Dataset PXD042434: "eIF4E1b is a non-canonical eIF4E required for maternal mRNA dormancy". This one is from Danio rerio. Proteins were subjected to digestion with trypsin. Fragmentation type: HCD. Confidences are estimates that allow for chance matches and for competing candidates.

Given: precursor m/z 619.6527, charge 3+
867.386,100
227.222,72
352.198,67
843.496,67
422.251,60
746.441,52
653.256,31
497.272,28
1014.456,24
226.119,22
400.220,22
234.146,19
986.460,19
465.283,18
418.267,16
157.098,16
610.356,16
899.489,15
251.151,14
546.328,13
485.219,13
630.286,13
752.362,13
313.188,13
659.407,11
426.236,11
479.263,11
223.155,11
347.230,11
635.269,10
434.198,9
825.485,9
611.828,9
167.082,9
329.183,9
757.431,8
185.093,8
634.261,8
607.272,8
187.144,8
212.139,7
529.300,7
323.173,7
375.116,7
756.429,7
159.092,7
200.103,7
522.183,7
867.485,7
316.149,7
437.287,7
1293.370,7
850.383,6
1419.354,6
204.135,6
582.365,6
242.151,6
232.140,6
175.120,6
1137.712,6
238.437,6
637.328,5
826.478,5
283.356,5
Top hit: TLHIGDDDFPSLQAISK
Probability correct: 99%
Elemental formula: C82H129N21O28 | Calculated monoisotopic mass: 1855.9316 Da | Error: +2.5 ppm | Intensity explained: 67% | Bond coverage: 12 of 16 | From protein: E3 ubiquitin-protein ligase ZNF598 (znf598, Q6PFK1) | Position in protein: 934-950 | Protein's organism: Danio rerio | Order not shown by the fragments: T1-H3, G5-D6, S16-K17
Ion assignments: 157.10: int. PS-CO; 167.08: int. PS-H2O; 185.09: int. PS; 187.14: a(2); 200.10: int. QA; 223.16: int. LH-CO; 234.15: y(2); 242.15: int. LQ; 251.15: int. LH; 313.19: int. LQA; 329.18: int. SLQ; 347.23: y(3); 352.20: b(3); 400.22: int. SLQA; 418.27: y(4); 422.25: y(8)²⁺; 426.24: int. PSLQ; 434.20: b(8)²⁺; 437.29: a(4); 465.28: b(4); 497.27: int. PSLQA; 529.30: y(5)-NH3; 546.33: y(5); 610.36: int. PSLQAI; 637.33: b(6); 659.41: y(6); 746.44: y(7); 752.36: b(7); 825.49: y(8)-H2O; 843.50: y(8); 867.39: b(8); 986.46: a(9); 1014.46: b(9)